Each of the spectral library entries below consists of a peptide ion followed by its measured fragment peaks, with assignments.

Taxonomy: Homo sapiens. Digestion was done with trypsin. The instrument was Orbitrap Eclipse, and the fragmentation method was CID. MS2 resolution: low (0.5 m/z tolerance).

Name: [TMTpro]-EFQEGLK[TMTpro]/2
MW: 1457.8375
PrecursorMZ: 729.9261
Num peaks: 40
404.2 120
434.2 408 b1
451.3 501 y1
452.3 93 y1 13C
580.3 111
581.3 254 b2
620.5 155
621.4 523 y3
631.4 95
650.3 212
653.4 155
698.0 97
709.4 267 b3
721.0 197 precursor-H2O++
750.5 213 y4
808.4 188
838.4 416 b4
839.4 113 b4 13C
878.4 187 y5 or b5-NH3
895.4 136 b5
979.4 303
980.5 136
1007.5 135 y6-H2O
1008.5 495 b6
1009.5 117 b6 13C
1025.5 440 y6
1026.5 155 y6 13C
1054.5 149
1055.5 162
1154.6 114
1229.6 266
1297.7 420
1298.6 677
1299.7 469
1300.6 479
1301.6 670
1302.6 807
1303.6 999
1304.6 932
1305.6 173
Reliability: 0.99

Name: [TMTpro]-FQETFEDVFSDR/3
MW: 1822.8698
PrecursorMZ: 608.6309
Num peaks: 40
377.2 272 y3
396.6 94
405.6 102
451.3 155
452.3 82
470.3 584
479.3 307 b5++
507.5 109
508.3 100
509.3 99
524.2 753 y4
525.3 176 y4 13C
534.9 128 b6-H2O++
543.0 183
543.9 365 b6++
552.1 77
558.6 157 y9++
559.5 95
573.0 107
580.3 193 b2
590.4 219
591.3 169
592.4 175 b7-H2O++
596.7 152
599.6 161
623.3 123 y5
636.7 95
642.0 87 b8-H2O++
651.0 999 b8++
709.4 136 b3
724.5 561 b9++
738.3 272 y6
768.0 314 b10++
792.5 75 b4-H2O
810.5 194 b4
867.4 335 y7
868.4 87 y7 13C
957.5 80 b5
1014.5 81 y8
1201.6 76 b7
Reliability: 0.99

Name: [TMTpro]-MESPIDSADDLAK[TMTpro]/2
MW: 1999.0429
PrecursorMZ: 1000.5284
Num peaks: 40
451.4 163 y1
522.4 93 y2
565.3 88 b2
635.5 139 y3
652.3 125 b3
731.4 147 b4-H2O
732.4 279 y4-H2O or b4-NH3
750.5 194 y4
769.1 93
819.4 89
862.6 103 b5
936.5 84 y6
957.5 85
959.7 102
960.8 89
964.7 87
965.5 158
967.0 88
968.2 135
969.4 85
973.7 108
977.5 465 b6
978.6 89 b6 13C
980.7 216
982.6 242
1023.6 315 y7
1081.8 121
1106.3 234
1113.9 205
1134.0 85
1138.5 999 y8
1140.0 105
1250.6 167 b9
1348.7 168 y10
1365.6 170 b10
1435.8 88 y11
1549.7 95 b12
1842.9 87
1843.9 109
1844.9 179
Reliability: 0.99